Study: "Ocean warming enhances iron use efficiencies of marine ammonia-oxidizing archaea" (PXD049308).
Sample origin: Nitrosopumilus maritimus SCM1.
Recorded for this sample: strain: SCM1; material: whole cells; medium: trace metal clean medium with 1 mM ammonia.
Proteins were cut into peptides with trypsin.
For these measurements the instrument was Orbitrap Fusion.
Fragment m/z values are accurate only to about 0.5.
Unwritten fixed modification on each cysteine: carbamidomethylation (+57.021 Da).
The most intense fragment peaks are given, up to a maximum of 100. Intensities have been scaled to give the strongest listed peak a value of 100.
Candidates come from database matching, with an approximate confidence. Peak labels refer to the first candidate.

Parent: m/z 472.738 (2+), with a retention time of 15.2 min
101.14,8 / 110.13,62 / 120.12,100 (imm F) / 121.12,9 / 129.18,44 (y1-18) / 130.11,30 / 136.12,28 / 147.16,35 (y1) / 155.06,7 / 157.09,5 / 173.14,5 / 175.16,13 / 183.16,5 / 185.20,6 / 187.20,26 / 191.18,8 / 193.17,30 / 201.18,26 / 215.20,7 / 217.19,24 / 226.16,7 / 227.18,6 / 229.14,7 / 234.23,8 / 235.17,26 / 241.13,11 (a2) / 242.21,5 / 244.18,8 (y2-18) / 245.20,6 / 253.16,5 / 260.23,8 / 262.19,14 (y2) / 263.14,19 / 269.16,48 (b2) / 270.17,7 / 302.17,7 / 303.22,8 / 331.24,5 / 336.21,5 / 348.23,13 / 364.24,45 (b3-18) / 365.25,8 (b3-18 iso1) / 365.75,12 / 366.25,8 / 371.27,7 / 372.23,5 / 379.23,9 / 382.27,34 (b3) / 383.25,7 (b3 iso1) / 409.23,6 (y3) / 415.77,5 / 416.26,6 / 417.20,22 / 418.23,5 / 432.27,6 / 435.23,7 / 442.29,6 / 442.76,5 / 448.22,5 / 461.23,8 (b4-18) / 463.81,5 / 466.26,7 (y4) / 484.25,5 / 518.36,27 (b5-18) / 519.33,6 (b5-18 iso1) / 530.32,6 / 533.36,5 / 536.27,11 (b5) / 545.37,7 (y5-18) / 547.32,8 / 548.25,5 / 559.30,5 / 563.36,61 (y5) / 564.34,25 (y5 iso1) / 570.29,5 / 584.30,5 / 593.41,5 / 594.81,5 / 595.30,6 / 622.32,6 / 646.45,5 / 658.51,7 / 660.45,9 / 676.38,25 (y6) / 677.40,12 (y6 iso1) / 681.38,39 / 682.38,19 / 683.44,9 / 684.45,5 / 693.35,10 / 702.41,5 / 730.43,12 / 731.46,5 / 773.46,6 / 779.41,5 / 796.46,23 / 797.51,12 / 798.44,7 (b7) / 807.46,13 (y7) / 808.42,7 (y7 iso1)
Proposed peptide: HMIPGFDK
Certainty: 0.99
Calculated mass: 943.4586 Da; Share of listed intensity explained: 42%; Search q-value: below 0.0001; Protein match: Homoserine kinase (thrB, A9A532); Location: 234-241; Taxon: Nitrosopumilus maritimus; Stretches of unproven order: none